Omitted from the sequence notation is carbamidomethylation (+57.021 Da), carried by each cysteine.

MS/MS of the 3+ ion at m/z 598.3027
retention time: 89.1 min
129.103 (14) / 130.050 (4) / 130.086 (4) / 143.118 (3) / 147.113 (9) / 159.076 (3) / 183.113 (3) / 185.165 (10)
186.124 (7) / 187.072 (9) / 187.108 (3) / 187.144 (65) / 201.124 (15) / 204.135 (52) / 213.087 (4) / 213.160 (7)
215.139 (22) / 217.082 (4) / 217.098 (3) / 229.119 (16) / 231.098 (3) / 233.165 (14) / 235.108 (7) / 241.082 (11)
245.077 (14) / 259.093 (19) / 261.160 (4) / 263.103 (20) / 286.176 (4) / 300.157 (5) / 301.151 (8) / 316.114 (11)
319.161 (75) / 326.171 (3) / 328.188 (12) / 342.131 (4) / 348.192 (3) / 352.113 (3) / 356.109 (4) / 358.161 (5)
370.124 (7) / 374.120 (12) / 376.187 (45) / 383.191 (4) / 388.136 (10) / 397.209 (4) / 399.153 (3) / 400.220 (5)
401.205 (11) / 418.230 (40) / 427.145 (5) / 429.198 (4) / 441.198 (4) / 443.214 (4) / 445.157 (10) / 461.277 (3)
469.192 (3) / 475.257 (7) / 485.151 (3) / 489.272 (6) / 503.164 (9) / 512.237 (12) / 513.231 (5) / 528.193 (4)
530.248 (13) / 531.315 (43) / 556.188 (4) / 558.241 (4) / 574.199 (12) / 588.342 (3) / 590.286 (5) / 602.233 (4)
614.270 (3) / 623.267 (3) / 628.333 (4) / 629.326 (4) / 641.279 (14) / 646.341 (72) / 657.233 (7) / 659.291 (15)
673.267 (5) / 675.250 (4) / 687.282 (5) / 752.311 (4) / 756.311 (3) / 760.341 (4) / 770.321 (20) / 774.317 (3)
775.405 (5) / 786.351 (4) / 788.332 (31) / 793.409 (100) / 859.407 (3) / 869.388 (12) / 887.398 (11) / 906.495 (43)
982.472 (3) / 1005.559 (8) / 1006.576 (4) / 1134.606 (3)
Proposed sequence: TLADEEEVLFDLVDGK
How sure: 99%
Modified residues: none
Theoretical neutral mass: 1791.8778 Da
Share of listed intensity explained: 88%
Backbone bonds with an ion: 14 of 15
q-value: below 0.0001
Measured neutral mass: 1791.886 Da
Residues the ladder does not order: T1-L2
Peaks accounted for: 129.103: y1-H2O; 130.086: y1-NH3; 147.113: y1; 159.076: internal-AD-CO; 185.165: internal-VL-CO; 186.124: y2-H2O; 187.072: internal-AD; 187.108: y2-NH3; 187.144: a2; 201.124: internal-EV-CO; 204.135: y2; 213.160: internal-VL; 215.139: b2; 217.082: internal-DE-CO; 229.119: internal-EV; 231.098: internal-EE-CO; 233.165: internal-LF-CO; 235.108: internal-FD-CO; 241.082: internal-EE-H2O; 245.077: internal-DE; 259.093: internal-EE; 261.160: internal-LF; 263.103: internal-FD; 286.176: b3; 300.157: internal-LAD; 301.151: y3-H2O; 316.114: internal-ADE; 319.161: y3; 328.188: internal-DLV; 356.109: internal-DEE-H2O; 358.161: internal-EEV; 370.124: internal-EEE-H2O; 374.120: internal-DEE; 376.187: internal-LFD; 383.191: b4-H2O; 388.136: internal-EEE; 397.209: y7++; 400.220: y4-H2O; 401.205: b4; 418.230: y4; 429.198: internal-LADE; 443.214: internal-DLVD; 445.157: internal-ADEE; 475.257: internal-VLFD; 489.272: internal-EVLF; 503.164: internal-DEEE; 512.237: b5-H2O; 530.248: b5; 531.315: y5; 628.333: y6-H2O; 641.279: b6-H2O; 646.341: y6; 659.291: b6; 760.341: a7; 770.321: b7-H2O; 775.405: y7-H2O; 788.332: b7; 793.409: y7; 859.407: a8; 869.388: b8-H2O; 887.398: b8; 906.495: y8; 982.472: b9-H2O; 1005.559: y9; 1134.606: y10

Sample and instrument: The proteins underwent trypsin digestion. The fragmentation method was HCD.